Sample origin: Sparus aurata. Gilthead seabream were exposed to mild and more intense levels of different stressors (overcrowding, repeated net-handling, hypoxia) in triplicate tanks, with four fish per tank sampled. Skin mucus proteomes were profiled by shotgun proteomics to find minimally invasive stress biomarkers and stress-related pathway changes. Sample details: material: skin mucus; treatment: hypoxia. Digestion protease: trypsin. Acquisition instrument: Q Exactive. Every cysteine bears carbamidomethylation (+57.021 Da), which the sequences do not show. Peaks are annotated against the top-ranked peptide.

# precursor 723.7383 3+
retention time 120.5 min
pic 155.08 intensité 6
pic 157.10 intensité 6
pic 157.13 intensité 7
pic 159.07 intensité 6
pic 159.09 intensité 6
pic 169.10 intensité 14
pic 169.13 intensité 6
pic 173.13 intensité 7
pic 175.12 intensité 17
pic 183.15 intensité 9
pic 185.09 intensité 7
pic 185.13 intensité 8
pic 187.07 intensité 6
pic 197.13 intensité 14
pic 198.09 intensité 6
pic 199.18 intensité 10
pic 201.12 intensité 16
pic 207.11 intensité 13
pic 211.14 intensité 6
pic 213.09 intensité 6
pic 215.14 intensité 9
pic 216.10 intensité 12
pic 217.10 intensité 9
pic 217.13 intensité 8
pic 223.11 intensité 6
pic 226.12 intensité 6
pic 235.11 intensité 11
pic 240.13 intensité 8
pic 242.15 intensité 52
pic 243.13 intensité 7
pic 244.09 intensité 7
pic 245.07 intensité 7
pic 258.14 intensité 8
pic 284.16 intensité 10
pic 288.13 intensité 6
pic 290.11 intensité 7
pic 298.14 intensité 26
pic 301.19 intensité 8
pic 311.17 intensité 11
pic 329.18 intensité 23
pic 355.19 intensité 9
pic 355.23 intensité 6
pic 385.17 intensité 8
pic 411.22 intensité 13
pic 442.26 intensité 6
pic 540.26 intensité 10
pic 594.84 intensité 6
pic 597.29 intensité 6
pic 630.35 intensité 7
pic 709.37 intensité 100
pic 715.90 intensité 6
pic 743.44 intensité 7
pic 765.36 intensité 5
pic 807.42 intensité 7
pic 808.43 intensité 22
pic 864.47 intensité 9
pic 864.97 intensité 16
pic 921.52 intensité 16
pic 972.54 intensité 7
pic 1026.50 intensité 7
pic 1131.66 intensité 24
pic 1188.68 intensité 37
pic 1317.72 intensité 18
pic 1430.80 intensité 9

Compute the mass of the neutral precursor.
2168.193 Da, i.e. (m/z − 1.00728) × 3.

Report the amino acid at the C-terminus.
Arginine [R].

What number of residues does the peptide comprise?
21 residues in total.

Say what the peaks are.
175.12 y1; 709.37 y6; 355.19 y6^2; 808.43 y7; 921.52 y8; 1131.66 y10; 1188.68 y11; 594.84 y11^2; 1317.72 y12; 1430.80 y13; 715.90 y13^2; 864.47 y16^2; 242.15 b3; 355.23 b4; 442.26 b5; 155.08 GP internal; 157.10 SP-CO internal; 157.13 AI-CO internal; 159.07 EG-CO internal; 169.10 PA internal; 169.13 VP-CO internal; 173.13 LS-CO internal; 183.15 PI-CO internal; 185.09 SP internal; 185.13 AI internal; 187.07 EG internal; 197.13 VP internal; 201.12 LS internal; 211.14 PI internal; 215.14 EL-CO internal; 243.13 EL internal; 298.14 PAE internal; 385.17 SPAE internal; 411.22 PAEL internal; 540.26 PAELE internal; 597.29 PAELEG internal; 864.97 y16^2 13C

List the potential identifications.
GAILSPAELEGPILVPHTAQR
Probability: 99%

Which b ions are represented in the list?
b3, b4 and b5.

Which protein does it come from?
Vacuolar protein sorting-associated protein 52 homolog (VPS52, A0A671TJ99), residues 349 to 369.

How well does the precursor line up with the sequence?
theoretical_mz=723.7391; error=-1.1 ppm.

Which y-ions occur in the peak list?
y1, y6, y7, y8, y10, y11, y12, y13 and y16.